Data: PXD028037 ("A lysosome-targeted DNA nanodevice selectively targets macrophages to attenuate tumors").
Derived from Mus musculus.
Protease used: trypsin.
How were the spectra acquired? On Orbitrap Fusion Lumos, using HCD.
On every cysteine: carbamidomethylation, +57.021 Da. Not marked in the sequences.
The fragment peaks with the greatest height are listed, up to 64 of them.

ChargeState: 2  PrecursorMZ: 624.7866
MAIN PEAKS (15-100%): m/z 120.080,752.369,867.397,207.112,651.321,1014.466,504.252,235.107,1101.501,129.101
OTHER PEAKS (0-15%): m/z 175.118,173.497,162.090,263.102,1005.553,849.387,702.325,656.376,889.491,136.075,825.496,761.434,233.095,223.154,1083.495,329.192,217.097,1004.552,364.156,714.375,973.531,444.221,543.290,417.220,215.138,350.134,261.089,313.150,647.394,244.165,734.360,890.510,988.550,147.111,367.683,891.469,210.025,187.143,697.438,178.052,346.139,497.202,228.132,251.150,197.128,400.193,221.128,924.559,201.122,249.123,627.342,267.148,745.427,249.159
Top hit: FSFDTFSNQR
Confidence: 99%
PTMs: none
Formula: C56H77N15O18
Calculated monoisotopic mass: 1247.5571 Da
Precursor error: +1.2 ppm
Precursor neutral mass: 1247.559 Da
Order not shown by the fragments: N8-Q9
Peak annotations: immonium F at 120.080; y6 at 752.369; y7 at 867.397; a2 at 207.112; y5 at 651.321; y8 at 1014.466; y4 at 504.252; b2 at 235.107; y9 at 1101.501; y1 at 175.118; FD internal at 263.102; y7-18 at 849.387; y9-18 at 1083.495; b2-18 at 217.097; y3 at 417.220; SFD internal at 350.134; y6-18 at 734.360; y6-18^2 at 367.683; b4 at 497.202; y3-17 at 400.193; TF-28 internal at 221.128; TF internal at 249.123